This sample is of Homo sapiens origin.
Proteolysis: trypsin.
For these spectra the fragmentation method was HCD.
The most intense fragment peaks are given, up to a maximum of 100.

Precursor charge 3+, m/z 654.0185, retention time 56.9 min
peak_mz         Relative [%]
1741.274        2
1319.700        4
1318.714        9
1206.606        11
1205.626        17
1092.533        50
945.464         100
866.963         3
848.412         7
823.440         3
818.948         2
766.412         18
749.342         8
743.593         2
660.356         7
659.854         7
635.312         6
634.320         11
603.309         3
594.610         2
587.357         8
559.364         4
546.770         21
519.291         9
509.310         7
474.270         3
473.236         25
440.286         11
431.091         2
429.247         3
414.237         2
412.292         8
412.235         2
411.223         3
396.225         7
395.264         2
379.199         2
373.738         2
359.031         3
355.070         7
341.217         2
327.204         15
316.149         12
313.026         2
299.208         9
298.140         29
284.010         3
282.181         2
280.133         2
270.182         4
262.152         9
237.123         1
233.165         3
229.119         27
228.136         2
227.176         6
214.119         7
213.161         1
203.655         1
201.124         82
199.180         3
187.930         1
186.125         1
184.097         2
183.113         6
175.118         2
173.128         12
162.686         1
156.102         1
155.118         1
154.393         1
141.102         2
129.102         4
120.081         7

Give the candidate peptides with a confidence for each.
* DLSLGGVLLFPVDDKESR (prob. 0.99)

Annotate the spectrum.
y8 945.464
a2 201.124
y9 1092.533
b3-H2O 298.140
b2 229.119
y8^2 473.236
y9^2 546.770
y14^2 766.412
y10 1205.626
internal-LGGV 327.204
b3 316.149
y5 634.320
y2 262.152
y4 519.291
y11 1318.714
y6 749.342
internal-GGV 214.119
y11^2 isotope 660.356
y7 848.412
Imm-F 120.081
y11^2 659.854
internal-LL 227.176
internal-GVL 270.182
y10^2 603.309
b4-H2O 411.223
internal-LL-CO 199.180
internal-LGG 228.136
y1 175.118
internal-VL 213.161

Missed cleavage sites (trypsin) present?
Count: 1. Location: after K15.

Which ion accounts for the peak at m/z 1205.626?
m/z 1205.626 = y10; the last 10 residues (LFPVDDKESR), charge 1+.

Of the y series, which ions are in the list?
y1, y2, y4, y5, y6, y7, y8, y9, y10, y11 and y14.